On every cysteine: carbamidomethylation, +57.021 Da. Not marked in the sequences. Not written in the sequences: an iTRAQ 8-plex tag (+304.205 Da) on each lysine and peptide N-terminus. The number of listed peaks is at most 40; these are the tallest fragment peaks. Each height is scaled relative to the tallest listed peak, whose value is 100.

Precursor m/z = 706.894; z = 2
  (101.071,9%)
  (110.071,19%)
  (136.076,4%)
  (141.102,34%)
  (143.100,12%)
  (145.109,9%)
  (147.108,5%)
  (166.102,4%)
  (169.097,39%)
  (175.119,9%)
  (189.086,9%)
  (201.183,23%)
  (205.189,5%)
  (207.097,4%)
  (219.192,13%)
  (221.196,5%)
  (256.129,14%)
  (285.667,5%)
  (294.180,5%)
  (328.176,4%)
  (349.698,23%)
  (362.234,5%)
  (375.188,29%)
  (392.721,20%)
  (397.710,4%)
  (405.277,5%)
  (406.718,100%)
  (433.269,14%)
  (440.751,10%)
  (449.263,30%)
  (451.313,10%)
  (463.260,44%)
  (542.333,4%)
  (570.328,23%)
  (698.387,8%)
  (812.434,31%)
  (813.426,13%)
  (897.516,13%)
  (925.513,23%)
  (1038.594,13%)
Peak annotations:
101.071  imm Q
110.071  imm H
141.102  PA-CO internal
169.097  PA internal
189.086  y2-H2O
207.097  y2
256.129  PAS internal
362.234  b1
375.188  y4
397.710  b5-H2O^2
405.277  a2
406.718  b5^2
433.269  b2
463.260  b6^2
542.333  a3
570.328  b3
698.387  b4
812.434  b5
897.516  a6
925.513  b6
1038.594  b7
Sequences that fit: {"GAHQNIIPAST": "99%"}
Theoretical neutral mass: 1411.7726 Da
Explained intensity: 68%
Cleavages seen: 8 of 10
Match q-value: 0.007
Precursor neutral mass: 1411.773 Da
Residues whose order the peaks leave open: P8-A9, S10-T11

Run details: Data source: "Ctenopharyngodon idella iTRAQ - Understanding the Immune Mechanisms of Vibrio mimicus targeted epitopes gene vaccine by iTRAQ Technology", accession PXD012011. The biological material was derived from Ctenopharyngodon idella. The sample was digested using trypsin. Measured on Q Exactive.